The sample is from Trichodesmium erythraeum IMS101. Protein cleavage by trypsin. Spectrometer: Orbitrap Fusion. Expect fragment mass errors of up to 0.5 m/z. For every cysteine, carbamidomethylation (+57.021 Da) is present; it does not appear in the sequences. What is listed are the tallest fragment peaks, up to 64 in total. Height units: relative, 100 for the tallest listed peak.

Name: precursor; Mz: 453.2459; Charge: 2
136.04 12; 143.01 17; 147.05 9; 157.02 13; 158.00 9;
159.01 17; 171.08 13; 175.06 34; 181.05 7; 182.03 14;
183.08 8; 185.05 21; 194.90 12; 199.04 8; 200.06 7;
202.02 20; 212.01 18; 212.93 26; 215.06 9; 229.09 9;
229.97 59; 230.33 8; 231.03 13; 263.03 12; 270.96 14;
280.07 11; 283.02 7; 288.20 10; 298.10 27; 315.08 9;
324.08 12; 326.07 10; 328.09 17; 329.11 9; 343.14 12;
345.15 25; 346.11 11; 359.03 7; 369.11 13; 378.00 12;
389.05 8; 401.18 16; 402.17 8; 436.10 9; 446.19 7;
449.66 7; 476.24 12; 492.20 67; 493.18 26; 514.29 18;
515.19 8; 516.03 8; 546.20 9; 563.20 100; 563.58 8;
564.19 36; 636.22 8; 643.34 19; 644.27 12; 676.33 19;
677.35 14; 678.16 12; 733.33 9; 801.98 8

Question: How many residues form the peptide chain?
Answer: It has 8 residues.

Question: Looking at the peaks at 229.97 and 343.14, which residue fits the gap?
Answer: Gap of 113.17 observed, consistent with residue mass 113.08 for leucine or isoleucine (L/I).

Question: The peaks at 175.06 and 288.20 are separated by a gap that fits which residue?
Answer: With a residue mass of 113.08, leucine or isoleucine (L/I) matches the gap of 113.14.

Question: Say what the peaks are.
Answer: 563.20 y5, 492.20 y4, 229.97 b2, 175.06 y1, 493.18 y4 M+1, 212.93 b2-NH3, 345.15 y3, 202.02 a2, 676.33 y6, 212.01 b2-H2O, 328.09 y3-NH3, 157.02 y1-H2O, 343.14 b3, 288.20 y2, 326.07 b3-NH3, 546.20 y5-NH3, 315.08 a3

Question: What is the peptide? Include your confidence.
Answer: DNIAFGLR, 99%